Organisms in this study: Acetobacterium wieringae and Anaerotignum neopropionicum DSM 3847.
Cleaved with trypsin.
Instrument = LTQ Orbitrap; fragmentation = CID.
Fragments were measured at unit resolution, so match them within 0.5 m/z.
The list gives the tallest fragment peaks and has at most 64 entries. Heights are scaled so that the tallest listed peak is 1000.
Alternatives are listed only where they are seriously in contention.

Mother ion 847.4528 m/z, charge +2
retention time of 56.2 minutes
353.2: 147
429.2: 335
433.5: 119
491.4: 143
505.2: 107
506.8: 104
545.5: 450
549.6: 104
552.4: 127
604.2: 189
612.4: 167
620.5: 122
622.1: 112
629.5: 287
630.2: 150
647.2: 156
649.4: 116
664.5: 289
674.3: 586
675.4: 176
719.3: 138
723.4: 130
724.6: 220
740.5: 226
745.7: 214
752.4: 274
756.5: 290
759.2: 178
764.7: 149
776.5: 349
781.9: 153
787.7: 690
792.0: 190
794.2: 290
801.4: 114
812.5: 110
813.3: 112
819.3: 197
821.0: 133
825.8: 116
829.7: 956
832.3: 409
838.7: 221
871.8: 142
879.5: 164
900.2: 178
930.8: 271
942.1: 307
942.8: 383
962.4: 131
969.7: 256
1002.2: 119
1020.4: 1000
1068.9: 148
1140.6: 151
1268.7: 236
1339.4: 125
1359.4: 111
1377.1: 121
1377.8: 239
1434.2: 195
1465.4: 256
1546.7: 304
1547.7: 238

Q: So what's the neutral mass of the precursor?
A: 1692.891 Da = 2 × (m/z − 1.00728).

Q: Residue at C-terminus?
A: Lysine, i.e. K.

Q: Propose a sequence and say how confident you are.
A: DLETYTALIEDLGLK (99%)

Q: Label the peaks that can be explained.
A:
m/z 1020.4: b9
m/z 787.7: y7
m/z 674.3: y6
m/z 545.5: y5
m/z 794.2: b7
m/z 1377.8: b12
m/z 838.7: precursor-H2O^2
m/z 604.2: b5-H2O
m/z 675.4: y6 13C
m/z 723.4: b6
m/z 622.1: b5

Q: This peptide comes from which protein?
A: Tripartite tricarboxylate transporter family receptor (CLNEO_14210, A0A136WG81, Anaerotignum neopropionicum), residues 321 to 335.

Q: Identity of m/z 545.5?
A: The peak at m/z 545.5 is the ion y5, which here means the last 5 residues (DLGLK), charge 1+.

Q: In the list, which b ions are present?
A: b5, b6, b7, b9 and b12.

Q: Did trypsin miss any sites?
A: Zero missed sites.